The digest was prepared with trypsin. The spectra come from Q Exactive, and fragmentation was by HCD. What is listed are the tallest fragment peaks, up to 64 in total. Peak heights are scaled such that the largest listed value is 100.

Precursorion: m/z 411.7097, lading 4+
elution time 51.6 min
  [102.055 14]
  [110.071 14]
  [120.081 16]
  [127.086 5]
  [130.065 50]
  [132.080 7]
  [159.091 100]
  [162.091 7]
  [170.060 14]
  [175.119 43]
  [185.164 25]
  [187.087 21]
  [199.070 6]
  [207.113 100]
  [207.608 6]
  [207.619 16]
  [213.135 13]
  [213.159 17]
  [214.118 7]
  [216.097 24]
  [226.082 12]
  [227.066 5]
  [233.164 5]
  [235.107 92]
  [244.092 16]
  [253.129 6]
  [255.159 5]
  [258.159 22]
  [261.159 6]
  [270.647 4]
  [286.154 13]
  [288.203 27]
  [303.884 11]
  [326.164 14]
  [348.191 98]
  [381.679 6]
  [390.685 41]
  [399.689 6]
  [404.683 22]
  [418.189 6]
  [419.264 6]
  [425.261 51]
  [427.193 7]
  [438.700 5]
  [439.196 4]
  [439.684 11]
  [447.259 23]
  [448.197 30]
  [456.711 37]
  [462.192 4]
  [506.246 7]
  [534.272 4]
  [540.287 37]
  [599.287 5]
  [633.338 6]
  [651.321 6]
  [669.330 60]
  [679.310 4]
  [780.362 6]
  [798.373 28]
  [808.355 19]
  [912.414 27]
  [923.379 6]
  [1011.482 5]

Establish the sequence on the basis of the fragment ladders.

Precursor m/z 411.7097 at 4+ works out to 1642.810 Da neutral mass.

From the C-terminus, the y series, with water plus one proton (19.018) as its origin:
y1 175.119: +156.101 = R
y2 288.203: +113.084 = L/I
y3 425.261: +137.058 = H
y4 540.287: +115.026 = D
y5 669.330: +129.043 = E
y6 798.373: +129.043 = E
y7 912.414: +114.041 = N
y8 1011.482: +99.068 = V
Gap between the last y ion and the whole peptide (MH+): 632.33 = residues not identified by this step

b ladder (N-terminus first), start = proton (1.007):
b2 235.107: +234.100 = possibly A + Y, or F + S, or H + P
b3 348.191: +113.084 = L/I
b4 447.259: +99.068 = V
b5 633.338: +186.079 = W

The steps fix {234.100}LVWVNEEDHLR, where a mass stands for residues that they leave open. Any L could be I.

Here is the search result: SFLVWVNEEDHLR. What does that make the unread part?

- SF: calculated 234.100, observed 234.100
Whole peptide: calculated 1642.810 Da, measured 1642.810.

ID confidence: 0.99
Matched peaks: 102.055 = immonium E; 110.071 = immonium H; 120.081 = immonium F; 159.091 = immonium W; 175.119 = y1; 185.164 = internal LV-28; 207.113 = a2; 213.135 = y3(2+); 213.159 = internal LV; 214.118 = internal VN; 216.097 = internal NE-28; 226.082 = internal NE-18; 233.164 = internal FL-28; 235.107 = b2; 244.092 = internal NE; 258.159 = internal VW-28; 261.159 = internal FL; 270.647 = y4(2+); 286.154 = internal VW; 288.203 = y2; 326.164 = y5-18(2+); 348.191 = b3; 390.685 = y6-18(2+); 399.689 = y6(2+); 419.264 = a4; 425.261 = y3; 447.259 = b4; 448.197 = y7-17(2+); 456.711 = y7(2+); 506.246 = y8(2+); 540.287 = y4; 599.287 = y9(2+); 633.338 = b5; 651.321 = y5-18; 669.330 = y5; 780.362 = y6-18; 798.373 = y6; 912.414 = y7; 1011.482 = y8